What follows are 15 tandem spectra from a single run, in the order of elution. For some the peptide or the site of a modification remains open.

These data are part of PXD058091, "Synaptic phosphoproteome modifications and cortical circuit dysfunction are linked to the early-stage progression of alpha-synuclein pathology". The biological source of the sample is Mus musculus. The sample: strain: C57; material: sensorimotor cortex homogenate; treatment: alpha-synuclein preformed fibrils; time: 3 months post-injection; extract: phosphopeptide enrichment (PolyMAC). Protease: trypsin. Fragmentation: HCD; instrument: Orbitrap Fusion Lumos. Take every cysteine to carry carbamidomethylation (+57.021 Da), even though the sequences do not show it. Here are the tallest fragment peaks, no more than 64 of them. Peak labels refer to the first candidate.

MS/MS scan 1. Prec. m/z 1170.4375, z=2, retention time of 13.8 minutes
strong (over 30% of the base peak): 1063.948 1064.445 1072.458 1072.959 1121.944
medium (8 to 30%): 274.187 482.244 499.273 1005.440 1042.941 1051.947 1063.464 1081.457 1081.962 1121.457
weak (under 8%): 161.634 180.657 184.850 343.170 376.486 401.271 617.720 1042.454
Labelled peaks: 274.19 = y2 | 1005.44 = y8 | 499.27 = b4 | 482.24 = b4-17 | 1121.46 = p-98^2+
Rank 1: RRADS[Phospho]ES[Phospho]EEDEQESEEVR, 30%; else RRADS[Phospho]ESEEDEQES[Phospho]EEVR, 15%; else RRADSES[Phospho]EEDEQES[Phospho]EEVR, 15%; else another sequence or form, 40%
Too few site-determining ions to place the modification firmly.

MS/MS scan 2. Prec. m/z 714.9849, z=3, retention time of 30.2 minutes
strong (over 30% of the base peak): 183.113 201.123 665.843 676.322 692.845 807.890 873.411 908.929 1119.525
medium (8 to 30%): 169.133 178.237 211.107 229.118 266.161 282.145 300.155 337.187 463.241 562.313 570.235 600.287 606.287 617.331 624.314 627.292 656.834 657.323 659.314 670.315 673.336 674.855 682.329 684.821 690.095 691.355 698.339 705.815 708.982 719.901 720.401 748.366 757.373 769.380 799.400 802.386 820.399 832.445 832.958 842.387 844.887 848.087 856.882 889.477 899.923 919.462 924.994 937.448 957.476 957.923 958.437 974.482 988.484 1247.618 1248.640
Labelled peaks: 463.24 = y3 | 562.31 = y4 | 691.36 = y5 | 820.40 = y6 | 919.46 = y7 | 856.88 = y13^2+ | 957.92 = y15^2+ | 229.12 = b2 | 300.16 = b3 | 802.39 = y6-18 | 988.48 = y8-98 | 1119.53 = y9-98 | 1247.62 = y10-98 | 624.31 = y10-98^2+ | 692.85 = y11-98^2+ | 757.37 = y12-98^2+ | 807.89 = y13-98^2+ | 873.41 = y14-98^2+ | 908.93 = y15-98^2+ | 211.11 = b2-18 | 282.15 = b3-18 | 201.12 = a2 | 682.33 = p-98^3+ | 708.98 = p-18^3+ | 266.16 = int HK
Rank 1: EVAMTEHKMS[Phospho]VEEVCRK, 99%
Precursor mass error: +0.9 ppm

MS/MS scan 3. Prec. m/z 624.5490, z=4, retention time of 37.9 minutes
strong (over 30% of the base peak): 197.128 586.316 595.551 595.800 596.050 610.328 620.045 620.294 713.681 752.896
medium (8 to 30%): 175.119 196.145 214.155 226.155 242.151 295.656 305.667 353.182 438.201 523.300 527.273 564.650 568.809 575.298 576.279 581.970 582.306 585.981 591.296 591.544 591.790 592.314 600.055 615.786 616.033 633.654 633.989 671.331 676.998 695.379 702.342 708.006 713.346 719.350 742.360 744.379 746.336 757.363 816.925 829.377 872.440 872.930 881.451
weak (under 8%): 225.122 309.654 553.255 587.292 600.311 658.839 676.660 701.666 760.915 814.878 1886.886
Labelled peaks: 175.12 = y1 | 523.30 = y4 | 610.33 = y5 | 305.67 = y5^2+ | 568.81 = y9^2+ | 744.38 = y12^2+ | 242.15 = b2 | 592.31 = y5-18 | 695.38 = y12-98^2+ | 752.90 = y13-98^2+ | 816.93 = y14-98^2+ | 881.45 = y15-98^2+ | 225.12 = b2-17 | 353.18 = b3-17 | 309.65 = b5-18^2+ | 438.20 = b7-18^2+ | 214.16 = a2 | 600.06 = p-98^4+ | 620.05 = p-18^4+ | 620.29 = p-17^4+ | 600.31 = p-98^4+ isotope
Rank 1: QIQEHEQDS[Phospho]ALREQLSGYKR, 90%
Precursor mass error: +2.7 ppm

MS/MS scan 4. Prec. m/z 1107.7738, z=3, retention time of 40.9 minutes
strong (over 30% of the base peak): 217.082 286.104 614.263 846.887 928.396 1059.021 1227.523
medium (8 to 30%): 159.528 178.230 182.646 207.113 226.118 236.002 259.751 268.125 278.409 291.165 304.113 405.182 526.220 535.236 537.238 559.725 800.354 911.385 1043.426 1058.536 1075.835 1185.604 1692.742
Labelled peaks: 291.17 = y3 | 535.24 = y5 | 268.13 = y5^2+ | 800.35 = y7 | 928.40 = y8 | 1043.43 = y9 | 1227.52 = y11 | 614.26 = y11^2+ | 846.89 = y16^2+ | 217.08 = b2 | 304.11 = b3 | 911.39 = y8-17 | 286.10 = b3-18
Rank 1: TDSFSNTAS[Phospho]S[Phospho]PDATSPTGPLPSDQHQEDSGK, 15%; else TDSFSNTASS[Phospho]PDATS[Phospho]PTGPLPSDQHQEDSGK, 15%; else TDSFSNTAS[Phospho]SPDATS[Phospho]PTGPLPSDQHQEDSGK, 15%; else TDSFSNT[Phospho]ASS[Phospho]PDATSPTGPLPSDQHQEDSGK, 5%; else another sequence or form, 50%
Too few site-determining ions to place the modification firmly.

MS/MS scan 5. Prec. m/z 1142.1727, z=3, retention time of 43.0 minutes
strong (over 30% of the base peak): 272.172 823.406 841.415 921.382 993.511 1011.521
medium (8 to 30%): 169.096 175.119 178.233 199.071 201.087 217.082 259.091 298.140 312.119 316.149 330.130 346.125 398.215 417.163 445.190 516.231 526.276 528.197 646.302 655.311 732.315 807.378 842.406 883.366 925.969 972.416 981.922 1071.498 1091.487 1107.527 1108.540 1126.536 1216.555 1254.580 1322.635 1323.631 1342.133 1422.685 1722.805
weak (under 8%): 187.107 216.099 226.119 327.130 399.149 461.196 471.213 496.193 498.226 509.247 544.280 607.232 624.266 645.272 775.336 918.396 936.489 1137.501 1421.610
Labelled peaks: 175.12 = y1 | 272.17 = y2 | 496.19 = y4 | 921.38 = y8 | 461.20 = y8^2+ | 1091.49 = y10 | 187.11 = b2 | 316.15 = b3 | 445.19 = b4 | 516.23 = b5 | 645.27 = b6 | 398.22 = y4-98 | 526.28 = y5-98 | 655.31 = y6-98 | 823.41 = y8-98 | 936.49 = y9-98 | 993.51 = y10-98 | 1322.64 = y13-98 | 169.10 = b2-18 | 298.14 = b3-18 | 199.07 = int SE-18 | 201.09 = int EA | 216.10 = int SQ | 217.08 = int SE | 259.09 = int EE | 312.12 = int EEA-18 | 330.13 = int EEA | 346.13 = int SEE | 417.16 = int SEEA
Rank 1: VSEEAESQQWDTSKGDQVSQNGLPAEQGS[Phospho]PR, 99%
Precursor mass error: +3.2 ppm

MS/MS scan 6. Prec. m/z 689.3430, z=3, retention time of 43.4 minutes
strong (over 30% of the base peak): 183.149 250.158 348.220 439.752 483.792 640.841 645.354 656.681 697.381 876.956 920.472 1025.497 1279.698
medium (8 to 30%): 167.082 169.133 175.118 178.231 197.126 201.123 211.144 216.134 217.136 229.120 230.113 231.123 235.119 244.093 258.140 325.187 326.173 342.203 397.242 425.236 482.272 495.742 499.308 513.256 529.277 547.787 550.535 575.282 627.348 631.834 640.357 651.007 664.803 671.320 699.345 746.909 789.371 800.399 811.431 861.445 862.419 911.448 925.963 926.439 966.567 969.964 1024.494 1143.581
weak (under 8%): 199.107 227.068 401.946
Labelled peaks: 175.12 = y1 | 499.31 = y4 | 250.16 = y4^2+ | 348.22 = y6^2+ | 862.42 = y7 | 216.13 = b2 | 575.28 = b5 | 439.75 = y9-98^2+ | 547.79 = y11-98^2+ | 640.84 = y13-98^2+ | 697.38 = y14-98^2+ | 746.91 = y15-98^2+ | 811.43 = y16-98^2+ | 876.96 = y17-98^2+ | 920.47 = y18-98^2+ | 199.11 = b2-17 | 656.68 = p-98^3+ | 169.13 = int PV-28 | 197.13 = int PV | 201.12 = int LS | 229.12 = int EV | 342.20 = int EVL
Rank 1: KSMEVLSVTDGGS[Phospho]PVPARR, 98%
Precursor mass error: +2.1 ppm

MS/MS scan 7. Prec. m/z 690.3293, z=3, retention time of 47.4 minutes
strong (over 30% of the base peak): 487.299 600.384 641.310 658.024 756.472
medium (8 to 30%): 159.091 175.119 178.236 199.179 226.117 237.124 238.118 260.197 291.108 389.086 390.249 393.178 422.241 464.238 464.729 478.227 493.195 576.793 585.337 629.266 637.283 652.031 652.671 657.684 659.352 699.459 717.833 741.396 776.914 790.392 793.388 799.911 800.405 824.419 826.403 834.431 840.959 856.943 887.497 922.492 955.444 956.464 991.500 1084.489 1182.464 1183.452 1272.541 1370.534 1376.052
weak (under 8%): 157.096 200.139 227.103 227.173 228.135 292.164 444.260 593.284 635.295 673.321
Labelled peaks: 175.12 = y1 | 390.25 = y3 | 487.30 = y4 | 600.38 = y5 | 699.46 = y6 | 756.47 = y7 | 444.26 = y8^2+ | 585.34 = b5 | 1182.46 = b10 | 1370.53 = b12 | 826.40 = b8-98 | 955.44 = b9-98 | 478.23 = b9-98^2+ | 1084.49 = b10-98 | 1272.54 = b12-98
Rank 1: RVTLDGDS[Phospho]EEMGVIPSKR, 98%
Precursor mass error: +0.0 ppm

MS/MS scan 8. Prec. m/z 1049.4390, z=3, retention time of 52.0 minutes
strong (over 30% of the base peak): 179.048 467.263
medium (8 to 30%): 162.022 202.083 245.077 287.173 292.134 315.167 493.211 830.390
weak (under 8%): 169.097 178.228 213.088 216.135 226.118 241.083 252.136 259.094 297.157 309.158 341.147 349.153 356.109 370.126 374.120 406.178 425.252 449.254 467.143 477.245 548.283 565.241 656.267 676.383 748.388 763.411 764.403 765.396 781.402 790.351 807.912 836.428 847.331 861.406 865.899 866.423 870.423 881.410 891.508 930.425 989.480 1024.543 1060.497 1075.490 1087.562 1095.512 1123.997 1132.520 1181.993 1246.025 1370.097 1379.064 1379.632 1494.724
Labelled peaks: 179.05 = y1 | 292.13 = y2 | 349.15 = y3 | 406.18 = y4 | 493.21 = y5 | 656.27 = y6 | 216.14 = b2 | 565.24 = b5 | 790.35 = b7 | 989.48 = b9 | 830.39 = b17^2+ | 865.90 = b18^2+ | 930.43 = b19^2+ | 1124.00 = b22^2+ | 1246.03 = b24^2+ | 467.26 = b5-98 | 763.41 = b8-98 | 891.51 = b9-98 | 781.40 = b17-98^2+ | 1132.52 = b23-98^2+ | 169.10 = int PA | 202.08 = int SGG | 213.09 = int PD | 226.12 = int PQ | 241.08 = int EE-18 | 245.08 = int ED | 259.09 = int EE | 297.16 = int PQA | 315.17 = int SGGL | 341.15 = int PDGA | 356.11 = int EED-18 | 374.12 = int EED | 425.25 = int PQAK
Rank 1: KSPAT[Phospho]PQAKPDGAAGMAAEEEEDEYSGGLC, 75%; else KS[Phospho]PATPQAKPDGAAGMAAEEEEDEYSGGLC, 20%
Too few site-determining ions to place the modification firmly.

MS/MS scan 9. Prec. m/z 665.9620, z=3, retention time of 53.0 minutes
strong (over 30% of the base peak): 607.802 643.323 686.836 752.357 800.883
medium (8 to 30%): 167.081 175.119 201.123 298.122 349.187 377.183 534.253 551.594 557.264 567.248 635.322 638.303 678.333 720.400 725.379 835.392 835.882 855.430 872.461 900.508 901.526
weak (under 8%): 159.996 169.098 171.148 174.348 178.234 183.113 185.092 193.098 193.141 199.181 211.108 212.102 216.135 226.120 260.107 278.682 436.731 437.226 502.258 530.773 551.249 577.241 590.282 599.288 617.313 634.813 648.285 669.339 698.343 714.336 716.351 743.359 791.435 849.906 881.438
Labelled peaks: 175.12 = y1 | 872.46 = y7 | 436.73 = y7^2+ | 502.26 = y8^2+ | 607.80 = y10^2+ | 643.32 = y11^2+ | 686.84 = y12^2+ | 752.36 = y13^2+ | 800.88 = y14^2+ | 855.43 = y7-17 | 599.29 = y10-17^2+ | 634.81 = y11-17^2+ | 835.39 = y15-98^2+ | 211.11 = b2-18 | 201.12 = a2 | 167.08 = int PS-18 | 169.10 = int AP | 185.09 = int PS | 212.10 = int PN | 698.34 = int PSIERD
Rank 1: EVS[Phospho]PMSAPNMPSIERDR, 99%
Precursor mass error: +2.5 ppm

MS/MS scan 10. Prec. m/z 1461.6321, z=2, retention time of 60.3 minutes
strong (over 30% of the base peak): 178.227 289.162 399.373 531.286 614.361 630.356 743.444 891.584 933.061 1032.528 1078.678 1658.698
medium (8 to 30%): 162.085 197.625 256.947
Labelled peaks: 289.16 = y2 | 531.29 = y4 | 630.36 = y5 | 743.44 = y6 | 1032.53 = y9 | 1658.70 = y15-98
Rank 1: LTGPSSVGPGPTDPDS[Phospho]DDDSSDLVIENR, 55%; else another sequence or form, 45%

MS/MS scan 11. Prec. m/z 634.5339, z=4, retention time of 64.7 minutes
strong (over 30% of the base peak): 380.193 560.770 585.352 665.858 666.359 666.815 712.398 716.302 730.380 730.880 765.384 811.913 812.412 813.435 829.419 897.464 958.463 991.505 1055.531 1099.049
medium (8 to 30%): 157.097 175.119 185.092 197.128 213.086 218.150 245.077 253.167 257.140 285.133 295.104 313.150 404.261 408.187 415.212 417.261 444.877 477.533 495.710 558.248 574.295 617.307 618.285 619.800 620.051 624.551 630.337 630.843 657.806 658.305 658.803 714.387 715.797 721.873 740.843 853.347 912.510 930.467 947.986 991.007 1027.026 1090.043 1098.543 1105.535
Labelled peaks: 218.15 = y2 | 715.80 = y12^2+ | 477.53 = y12^3+ | 417.26 = b3 | 585.35 = b5 | 714.39 = b6 | 829.42 = b7 | 415.21 = b7^2+ | 958.46 = b8 | 1105.54 = b9 | 560.77 = y10-98^2+ | 618.29 = y11-98^2+ | 666.82 = y12-98^2+ | 253.17 = b2-17 | 930.47 = a8 | 716.30 = y12^2+ isotope
Rank 1: LRFPAEDEFPDLS[Phospho]SHNNHMAK, 60%; else LRFPAEDEFPDLSS[Phospho]HNNHMAK, 30%
Too few site-determining ions to place the modification firmly.

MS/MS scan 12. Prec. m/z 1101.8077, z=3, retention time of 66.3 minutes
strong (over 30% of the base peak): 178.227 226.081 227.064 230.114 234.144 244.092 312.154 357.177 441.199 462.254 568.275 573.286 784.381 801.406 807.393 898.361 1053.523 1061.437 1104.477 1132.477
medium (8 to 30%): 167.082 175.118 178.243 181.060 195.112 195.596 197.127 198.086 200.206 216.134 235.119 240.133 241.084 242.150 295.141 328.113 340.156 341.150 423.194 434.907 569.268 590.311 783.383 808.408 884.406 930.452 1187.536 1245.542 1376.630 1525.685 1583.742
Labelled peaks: 234.14 = y2 | 462.25 = y4 | 590.31 = y6 | 801.41 = y8 | 930.45 = y9 | 244.09 = b2 | 357.18 = b3 | 216.13 = y2-18 | 573.29 = y6-17 | 784.38 = y8-17 | 1525.69 = y15-18 | 226.08 = b2-18 | 227.06 = b2-17 | 441.20 = b4-17 | 568.28 = b5-18 | 230.11 = int TQ | 242.15 = int QL
Rank 1: QDITQLEES[Phospho]IRADT[Phospho]PSGDEQEPNGALDSK, 40%; else QDITQLEESIRADT[Phospho]PS[Phospho]GDEQEPNGALDSK, 30%; else QDITQLEES[Phospho]IRADTPS[Phospho]GDEQEPNGALDSK, 20%; else another sequence or form, 10%
Too few site-determining ions to place the modification firmly.

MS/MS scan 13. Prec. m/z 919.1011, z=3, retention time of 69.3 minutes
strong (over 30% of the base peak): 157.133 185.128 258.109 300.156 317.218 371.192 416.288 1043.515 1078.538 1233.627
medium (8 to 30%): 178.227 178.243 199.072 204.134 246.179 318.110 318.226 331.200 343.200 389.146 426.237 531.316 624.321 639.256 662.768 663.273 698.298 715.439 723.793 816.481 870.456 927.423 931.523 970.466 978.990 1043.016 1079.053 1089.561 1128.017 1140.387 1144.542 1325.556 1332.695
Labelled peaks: 246.18 = y2 | 317.22 = y3 | 416.29 = y4 | 531.32 = y5 | 715.44 = y7 | 816.48 = y8 | 931.52 = y9 | 1089.56 = y11 | 1233.63 = y13 | 1332.70 = y14 | 185.13 = b2 | 300.16 = b3 | 371.19 = b4 | 662.77 = b12^2+ | 1043.02 = y21-98^2+ | 1078.54 = y22-98^2+ | 157.13 = a2 | 343.20 = a4 | 258.11 = int ADA | 318.11 = int DAM | 389.15 = int ADAM | 1043.52 = y21-98^2+ isotope
Rank 1: LADAMAES[Phospho]PSRDVVGSGTDTALDVAVK, 80%; else LADAMAESPS[Phospho]RDVVGSGTDTALDVAVK, 15%
Too few site-determining ions to place the modification firmly.

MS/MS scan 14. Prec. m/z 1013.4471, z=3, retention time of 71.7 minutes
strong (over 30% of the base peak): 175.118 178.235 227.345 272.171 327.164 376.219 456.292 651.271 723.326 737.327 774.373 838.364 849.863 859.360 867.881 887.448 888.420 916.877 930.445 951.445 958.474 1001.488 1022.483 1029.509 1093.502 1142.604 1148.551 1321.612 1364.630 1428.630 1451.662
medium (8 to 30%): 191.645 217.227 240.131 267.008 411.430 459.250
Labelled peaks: 376.22 = y3 | 723.33 = y6 | 838.36 = y7 | 951.45 = y8 | 1022.48 = y9 | 1093.50 = y10 | 1321.61 = y12 | 859.36 = b16^2+ | 916.88 = b17^2+ | 887.45 = y8-64 | 1142.60 = y11-64 | 327.16 = b3-18 | 867.88 = b17-98^2+
Rank 1: KSEPSS[Phospho]PDHGSSAIEQDLAALDAEM[Oxidation]TQK, 40%; else KS[Phospho]EPSSPDHGSSAIEQDLAALDAEM[Oxidation]TQK, 20%; else KSEPSSPDHGSS[Phospho]AIEQDLAALDAEM[Oxidation]TQK, 10%; else KSEPS[Phospho]SPDHGSSAIEQDLAALDAEM[Oxidation]TQK, 10%; else another sequence or form, 20%
Too few site-determining ions to place the modification firmly.
Likely co-fragmented peptide: TDSTHSSNESEYTFSSEFAETEDIAPR (3+), giving 175.12 = y1 | 272.17 = y2 | 456.29 = y4 | 1001.49 = y9 | 1148.55 = y10 | 1364.63 = y12 | 1451.66 = y13

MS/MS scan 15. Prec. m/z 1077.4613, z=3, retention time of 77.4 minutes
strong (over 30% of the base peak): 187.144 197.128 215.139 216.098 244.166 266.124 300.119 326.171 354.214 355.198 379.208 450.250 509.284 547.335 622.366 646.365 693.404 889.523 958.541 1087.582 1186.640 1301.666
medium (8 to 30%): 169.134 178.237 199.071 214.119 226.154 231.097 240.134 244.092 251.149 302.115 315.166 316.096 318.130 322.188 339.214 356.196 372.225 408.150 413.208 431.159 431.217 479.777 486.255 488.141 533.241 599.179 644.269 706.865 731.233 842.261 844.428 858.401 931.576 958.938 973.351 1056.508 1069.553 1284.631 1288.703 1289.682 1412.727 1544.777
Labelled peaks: 244.17 = y2 | 372.23 = y3 | 509.28 = y4 | 622.37 = y5 | 693.40 = y6 | 889.52 = y8 | 1284.63 = y11 | 215.14 = b2 | 431.22 = b4 | 226.15 = y2-18 | 354.21 = y3-18 | 355.20 = y3-17 | 958.54 = y9-98 | 479.78 = y9-98^2+ | 1087.58 = y10-98 | 1544.78 = y14-98 | 197.13 = b2-18 | 326.17 = b3-18 | 858.40 = b8-98 | 187.14 = a2 | 214.12 = int NV | 216.10 = int DQ-28 | 231.10 = int TE | 244.09 = int DQ | 251.15 = int IH | 266.12 = int HQ | 300.12 = int TES-18 | 318.13 = int TES | 322.19 = int AIH | 379.21 = int IHQ | 646.37 = int PVAIHQ
Rank 1: LTESMT[Phospho]NVLEGDSMDQDVES[Phospho]PVAIHQPK, 50%; else LTESMTNVLEGDS[Phospho]MDQDVES[Phospho]PVAIHQPK, 40%; else LTES[Phospho]MTNVLEGDSMDQDVES[Phospho]PVAIHQPK, 5%
Too few site-determining ions to place the modification firmly.